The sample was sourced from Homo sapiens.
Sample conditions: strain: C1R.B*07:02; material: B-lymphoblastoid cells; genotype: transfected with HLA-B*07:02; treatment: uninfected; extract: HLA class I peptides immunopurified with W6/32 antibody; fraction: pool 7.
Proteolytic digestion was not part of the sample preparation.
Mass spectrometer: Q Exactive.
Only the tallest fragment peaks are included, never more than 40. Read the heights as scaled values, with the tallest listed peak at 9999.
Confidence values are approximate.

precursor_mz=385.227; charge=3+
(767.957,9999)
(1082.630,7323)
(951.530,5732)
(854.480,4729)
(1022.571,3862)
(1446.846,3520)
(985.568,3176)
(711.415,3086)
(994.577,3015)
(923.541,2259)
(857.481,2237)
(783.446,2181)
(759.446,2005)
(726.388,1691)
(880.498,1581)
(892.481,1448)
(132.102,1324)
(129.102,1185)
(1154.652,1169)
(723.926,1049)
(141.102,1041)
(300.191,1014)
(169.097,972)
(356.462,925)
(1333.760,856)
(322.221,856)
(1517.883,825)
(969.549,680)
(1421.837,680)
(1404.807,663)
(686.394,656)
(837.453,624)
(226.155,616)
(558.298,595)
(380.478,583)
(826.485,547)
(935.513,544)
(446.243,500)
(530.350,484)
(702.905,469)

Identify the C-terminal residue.
Leucine or isoleucine, written L/I.

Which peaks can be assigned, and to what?
y10 = 1082.63, b9 = 951.53, b8 = 854.48, b10 = 1022.57, y9 = 985.57, a10 = 994.58, a9 = 923.54, y8 = 857.48, y1 = 132.10, a2 = 141.10, y3 = 300.19, b2 = 169.10, b8-NH3 = 837.45, int. PK = 226.16, a8 = 826.49

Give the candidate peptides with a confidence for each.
{"APKGTKRDPAL": "confident"}